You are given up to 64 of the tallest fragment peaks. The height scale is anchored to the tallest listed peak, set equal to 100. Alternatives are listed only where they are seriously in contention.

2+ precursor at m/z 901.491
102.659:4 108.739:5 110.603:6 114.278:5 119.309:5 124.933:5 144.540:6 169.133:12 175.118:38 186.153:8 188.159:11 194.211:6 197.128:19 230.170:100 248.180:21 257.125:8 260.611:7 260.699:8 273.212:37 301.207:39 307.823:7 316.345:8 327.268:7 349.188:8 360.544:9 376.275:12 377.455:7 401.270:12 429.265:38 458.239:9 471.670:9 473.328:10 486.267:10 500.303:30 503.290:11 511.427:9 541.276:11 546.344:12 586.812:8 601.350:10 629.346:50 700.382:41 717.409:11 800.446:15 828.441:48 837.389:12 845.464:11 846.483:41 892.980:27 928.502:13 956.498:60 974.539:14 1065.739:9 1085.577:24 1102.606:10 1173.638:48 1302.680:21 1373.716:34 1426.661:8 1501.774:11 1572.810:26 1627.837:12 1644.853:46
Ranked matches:
* [TMT6plex]-AQAEAQQPVFNTLR (99%)
Molecular formula: C76[13C]4H129N22[15N]O24
Explained intensity: 70%
Cleavages seen: 9 of 13
Protein match: Plectin (Plec, Q9QXS1)
Location: 1282-1295
Protein's organism: Mus musculus
Neutral mass: 1800.967 Da
Residues the ladder does not order: P8-F10, N11-L13
Matched peaks:
y1	175.118
y4	503.290
y7	846.483
y8	974.539
y9	1102.606
y10	1173.638
y11	1302.680
y12	1373.716
y13	1501.774
b1	301.207
b2	429.265
b3	500.303
b4	629.346
b5	700.382
b6	828.441
b7	956.498
y4-NH3	486.267
y9-NH3	1085.577
a1	273.212
a2	401.270
a4	601.350
a6	800.446
a7	928.502
precursor-NH3²⁺	892.980
PV-CO internal	169.133
PV internal	197.128
QQ internal	257.125
PVFN internal	458.239
tag ion	230.170

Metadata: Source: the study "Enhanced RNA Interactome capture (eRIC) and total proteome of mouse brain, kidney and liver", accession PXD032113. This sample is of Mus musculus origin. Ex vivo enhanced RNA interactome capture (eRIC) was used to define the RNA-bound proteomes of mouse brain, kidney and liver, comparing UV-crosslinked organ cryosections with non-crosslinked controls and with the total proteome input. Experimental condition: strain: C57BL/6J; genotype: wild type. Digestion enzyme: trypsin. Analysis was carried out on Orbitrap Fusion Lumos.